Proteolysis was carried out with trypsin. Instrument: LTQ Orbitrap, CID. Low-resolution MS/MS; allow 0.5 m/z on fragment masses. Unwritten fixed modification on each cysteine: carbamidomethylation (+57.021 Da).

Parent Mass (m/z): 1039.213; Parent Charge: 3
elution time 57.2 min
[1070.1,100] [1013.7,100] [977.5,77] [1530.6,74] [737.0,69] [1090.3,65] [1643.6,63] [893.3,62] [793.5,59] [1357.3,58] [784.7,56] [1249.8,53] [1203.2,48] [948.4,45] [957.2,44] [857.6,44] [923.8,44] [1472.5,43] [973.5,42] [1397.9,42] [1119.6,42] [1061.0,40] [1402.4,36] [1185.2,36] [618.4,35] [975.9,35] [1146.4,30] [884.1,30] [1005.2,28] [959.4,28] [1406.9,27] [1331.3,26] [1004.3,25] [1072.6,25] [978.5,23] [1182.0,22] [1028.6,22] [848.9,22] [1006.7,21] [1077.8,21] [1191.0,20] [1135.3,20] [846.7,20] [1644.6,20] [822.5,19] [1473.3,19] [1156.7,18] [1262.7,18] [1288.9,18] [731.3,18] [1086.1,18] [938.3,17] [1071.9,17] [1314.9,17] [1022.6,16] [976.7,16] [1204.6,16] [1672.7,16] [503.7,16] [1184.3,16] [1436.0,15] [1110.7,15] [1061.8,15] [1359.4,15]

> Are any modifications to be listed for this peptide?
No, none to report.

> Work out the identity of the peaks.
731.3 y6+; 793.5 y14++; 822.5 b16++; 857.6 y15++; 893.3 y16++; 957.2 y17++; 959.4 b10-H2O+; 977.5 b10+; 978.5 b10+ M+1; 1004.3 y18-H2O++; 1013.7 y18++; 1070.1 y19++; 1090.3 b11+; 1119.6 y20++; 1135.3 b22++; 1191.0 y22++; 1249.8 b24++; 1331.3 b13+; 1357.3 b26++; 1402.4 b14+; 1406.9 b27++; 1472.5 y13+; 1473.3 y13+ M+1; 1530.6 b15+; 1643.6 b16+; 1644.6 b16+ M+1

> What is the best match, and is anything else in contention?
GYTAETIAAVLLQAQLPLSEAEDLNTVER
Probability: 99%

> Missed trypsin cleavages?
No site was missed.

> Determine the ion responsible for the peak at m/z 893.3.
At m/z 893.3 the ion is y16++, which denotes the last 16 residues (AQLPLSEAEDLNTVER), charge 2+.

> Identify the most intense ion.
You are looking at y19++ at m/z 1070.1, which corresponds to the last 19 residues (LLQAQLPLSEAEDLNTVER), charge 2+.